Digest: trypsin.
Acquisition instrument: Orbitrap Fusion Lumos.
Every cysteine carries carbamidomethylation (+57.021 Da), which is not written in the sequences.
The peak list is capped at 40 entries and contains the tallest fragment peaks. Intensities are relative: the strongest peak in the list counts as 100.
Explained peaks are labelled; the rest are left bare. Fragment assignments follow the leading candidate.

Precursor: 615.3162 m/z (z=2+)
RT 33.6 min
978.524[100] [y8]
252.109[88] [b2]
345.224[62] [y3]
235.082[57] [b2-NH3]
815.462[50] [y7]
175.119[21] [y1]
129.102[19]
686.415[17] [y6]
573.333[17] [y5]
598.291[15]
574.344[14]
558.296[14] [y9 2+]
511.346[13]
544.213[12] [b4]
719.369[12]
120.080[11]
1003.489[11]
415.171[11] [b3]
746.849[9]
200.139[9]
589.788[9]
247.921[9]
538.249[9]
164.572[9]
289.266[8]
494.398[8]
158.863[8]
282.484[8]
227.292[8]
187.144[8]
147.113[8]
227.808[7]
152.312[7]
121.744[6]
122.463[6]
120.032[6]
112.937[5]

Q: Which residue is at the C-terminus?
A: That is arginine (R).

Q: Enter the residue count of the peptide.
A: 10 residues in total.

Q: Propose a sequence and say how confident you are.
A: NHYEILDGLR (99%)

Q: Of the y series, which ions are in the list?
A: y1, y3, y5, y6, y7, y8 and y9.

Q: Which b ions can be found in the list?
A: b2, b3 and b4.

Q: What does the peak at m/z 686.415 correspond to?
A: The ion at m/z 686.415 is y6, corresponding to the last 6 residues (ILDGLR), charge 1+.

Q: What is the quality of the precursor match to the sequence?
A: The calculated m/z comes out at 615.3173, for an error of -1.8 ppm.